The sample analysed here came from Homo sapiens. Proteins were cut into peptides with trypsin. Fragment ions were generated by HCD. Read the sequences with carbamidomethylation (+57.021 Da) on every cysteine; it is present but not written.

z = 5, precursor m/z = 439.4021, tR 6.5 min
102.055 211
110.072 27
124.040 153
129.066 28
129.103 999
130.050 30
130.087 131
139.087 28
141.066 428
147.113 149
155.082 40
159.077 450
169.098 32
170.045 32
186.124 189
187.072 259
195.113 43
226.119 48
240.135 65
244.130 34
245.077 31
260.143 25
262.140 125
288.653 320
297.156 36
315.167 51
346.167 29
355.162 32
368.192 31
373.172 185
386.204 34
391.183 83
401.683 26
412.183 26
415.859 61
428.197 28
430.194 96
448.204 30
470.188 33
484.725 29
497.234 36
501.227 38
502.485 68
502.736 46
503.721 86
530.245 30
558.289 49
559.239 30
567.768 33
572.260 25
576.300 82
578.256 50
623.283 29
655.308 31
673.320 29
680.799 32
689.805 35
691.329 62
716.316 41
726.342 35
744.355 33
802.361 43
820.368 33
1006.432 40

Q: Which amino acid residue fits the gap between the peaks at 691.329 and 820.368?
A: Observed difference: 129.039. Matching residue: glutamate (E). Residue mass: 129.043.

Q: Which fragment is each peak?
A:
147.113,y1
262.140,y2
391.183,y3
260.143,y4^2
576.300,y5
288.653,y5^2
691.329,y6
346.167,y6^2
820.368,y7
1006.432,y9
503.721,y9^2
567.768,y10^2
689.805,y12^2
187.072,b2
129.103,y1-H2O
130.087,y1-NH3
244.130,y2-H2O
373.172,y3-H2O
558.289,y5-H2O
673.320,y6-H2O
802.361,y7-H2O
401.683,y7-H2O^2
623.283,y11-H2O^2
680.799,y12-H2O^2
159.077,a2
129.066,internal AG
186.124,internal GK
245.077,internal ED
297.156,internal GKE-H2O
315.167,internal GKE
386.204,internal EAGK
430.194,internal GKED
102.055,imm E

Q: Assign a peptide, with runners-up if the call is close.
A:
  GEAGKEDKDEKGEEDGKEDK [99%]

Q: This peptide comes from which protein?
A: High mobility group nucleosome-binding domain-containing protein 5 (HMGN5, P82970), residues 142 to 161.

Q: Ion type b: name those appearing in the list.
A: b2.

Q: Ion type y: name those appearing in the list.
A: y1, y2, y3, y4, y5, y6, y7, y9, y10 and y12.

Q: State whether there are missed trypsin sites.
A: The enzyme failed to cut after K5, K8, K11 and K17, giving a count of 4.